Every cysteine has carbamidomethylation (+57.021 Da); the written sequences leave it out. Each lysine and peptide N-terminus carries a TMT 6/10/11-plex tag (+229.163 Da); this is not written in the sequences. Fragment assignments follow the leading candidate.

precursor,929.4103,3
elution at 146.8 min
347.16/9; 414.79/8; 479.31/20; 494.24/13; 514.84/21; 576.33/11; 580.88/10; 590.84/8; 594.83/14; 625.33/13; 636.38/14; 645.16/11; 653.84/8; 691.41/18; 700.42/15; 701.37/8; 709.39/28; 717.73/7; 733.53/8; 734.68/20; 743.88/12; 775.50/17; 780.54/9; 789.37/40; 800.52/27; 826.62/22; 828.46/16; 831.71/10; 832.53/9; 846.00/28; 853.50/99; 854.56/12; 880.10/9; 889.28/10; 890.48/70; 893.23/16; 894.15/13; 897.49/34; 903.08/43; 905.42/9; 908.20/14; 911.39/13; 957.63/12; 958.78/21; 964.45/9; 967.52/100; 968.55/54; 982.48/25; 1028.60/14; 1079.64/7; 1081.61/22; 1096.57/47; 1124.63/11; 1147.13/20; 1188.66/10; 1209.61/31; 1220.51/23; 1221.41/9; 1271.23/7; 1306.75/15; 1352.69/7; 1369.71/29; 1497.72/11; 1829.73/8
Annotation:
y3: 347.16
b4²⁺: 414.79
b5²⁺: 479.31
y4: 494.24
b6²⁺: 514.84
b7²⁺: 594.83
y5: 625.33
b3: 691.41
b9²⁺: 709.39
b10-H2O²⁺: 780.54
b10²⁺: 789.37
b4: 828.46
b11²⁺: 846.00
y7: 853.50
y7 13C: 854.56
y14²⁺: 880.10
b12²⁺: 903.08
b5: 957.63
y8-H2O: 964.45
b13²⁺: 967.52
y8: 982.48
b6: 1028.60
y9-NH3: 1079.64
b15²⁺: 1081.61
y9: 1096.57
b16²⁺: 1147.13
b7: 1188.66
y10: 1209.61
b17²⁺: 1220.51
b19²⁺: 1306.75
y11-NH3: 1352.69
y11: 1369.71
y12: 1497.72
y15: 1829.73
Sequence: QWFHEACTQCLNEPMMFGDR
ID confidence: 99%
Could also be: none close
Modifications: only the fixed ones
Molecular formula: C117[13C]4H177N32[15N]O35S4
Mass error: +0.7 ppm
Bond coverage: 15 of 19
Source protein: PHD finger protein 19 (PHF19, Q5T6S3)
Protein positions: 218-237
Organism: Homo sapiens
Measured neutral mass: 2785.209 Da
Order not fixed by the main ion series: Q1-F3, P14-M15, G18-D19

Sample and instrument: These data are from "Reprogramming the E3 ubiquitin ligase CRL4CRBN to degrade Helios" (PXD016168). Sample origin: Homo sapiens. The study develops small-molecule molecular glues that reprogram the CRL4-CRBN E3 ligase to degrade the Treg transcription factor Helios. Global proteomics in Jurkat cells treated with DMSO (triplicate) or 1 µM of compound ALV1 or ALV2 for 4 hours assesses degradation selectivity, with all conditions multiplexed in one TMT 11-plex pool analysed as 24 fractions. Experimental condition: run type: fraction series; strain: Jurkat; material: cells; health: T-cell acute lymphoblastic leukemia cell line; time: 4 hours; tmt channels: vehicle (DMSO) x3, ALV1 1 µM, ALV2 1 µM; fraction: 12. Digestion: trypsin. MS2 spectra: CID, acquired on Orbitrap Fusion Lumos. The fragment scans are low resolution (about ±0.5 m/z).